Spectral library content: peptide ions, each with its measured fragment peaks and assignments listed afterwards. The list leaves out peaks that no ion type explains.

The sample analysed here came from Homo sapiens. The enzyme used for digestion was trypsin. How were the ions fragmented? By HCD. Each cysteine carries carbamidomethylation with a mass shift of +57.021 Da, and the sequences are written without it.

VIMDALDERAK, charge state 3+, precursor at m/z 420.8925
104.053  25.0 imm M
129.102  26.3 y(1)-H2O
130.087  15.9 y(1)-NH3
147.113  22.2 y(1)
157.134  10.1 int(AL-CO)
159.077  8.4 int(DA-CO)
185.130  6.5 int(AL)
185.165  100.0 a(2)
187.072  8.6 int(DA)
200.140  3.8 y(2)-H2O
201.124  10.4 y(2)-NH3
213.160  19.2 b(2)
219.080  15.4 int(MD-CO)
229.117  4.6 int(LD)
247.075  45.4 int(MD)
252.152  4.0 y(4)(2+)
300.156  4.7 int(DAL)
318.112  28.6 int(MDA)
366.208  6.5 y(6)(2+)
374.252  8.4 y(3)
401.725  19.7 y(7)(2+)
459.238  14.7 y(8)(2+)
485.287  3.7 y(4)-H2O
486.269  4.4 y(4)-NH3
503.294  42.0 y(4)
524.759  26.7 y(9)(2+)
581.301  4.1 y(10)(2+)
618.321  46.5 y(5)
731.405  21.3 y(6)
802.442  30.2 y(7)
917.469  32.9 y(8)
1048.516  5.6 y(9)
Probability correct: 0.99